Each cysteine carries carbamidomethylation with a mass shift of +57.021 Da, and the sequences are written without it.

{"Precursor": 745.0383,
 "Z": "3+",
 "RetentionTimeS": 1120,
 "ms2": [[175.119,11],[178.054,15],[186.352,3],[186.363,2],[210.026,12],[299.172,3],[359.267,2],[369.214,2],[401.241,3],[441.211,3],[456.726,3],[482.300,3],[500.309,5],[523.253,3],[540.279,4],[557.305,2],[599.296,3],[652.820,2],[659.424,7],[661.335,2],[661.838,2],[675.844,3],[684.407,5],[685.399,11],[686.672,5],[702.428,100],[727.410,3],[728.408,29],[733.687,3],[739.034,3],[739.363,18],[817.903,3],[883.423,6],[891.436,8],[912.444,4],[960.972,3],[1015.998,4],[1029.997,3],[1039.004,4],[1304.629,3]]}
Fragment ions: y1 175.119 | b8^2+ 456.726 | y11-17^2+ 652.820 | y11^2+ 661.335 | y11^2+ iso1 661.838 | b12^2+ 675.844 | prec-18^3+ 739.034 | prec-17^3+ 739.363 | b14^2+ 817.903 | y7 883.423 | y15^2+ 891.436 | b8 912.444 | y16-17^2+ 960.972 | b18^2+ 1029.997 | y11-17 1304.629
Best hit: SAHRFNAQPANRHFGYGFR
Confidence: 90%
Modifications: none | Elemental formula: C100H141N35O25 | Monoisotopic mass: 2232.0838 Da | Explained intensity: 24% | Bonds covered: 5 of 18 | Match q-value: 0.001 | Organism: Candidatus Nitrospira | Observed mass: 2232.093 Da | Order taken from the database: S1-R4, F5-Q8, P9-R12, H13-F14, G15-F18

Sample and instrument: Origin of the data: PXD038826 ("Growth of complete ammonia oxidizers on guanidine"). Origin (species): Candidatus Nitrospira inopinata. Digest: trypsin. Run on Q Exactive HF, fragmented with HCD.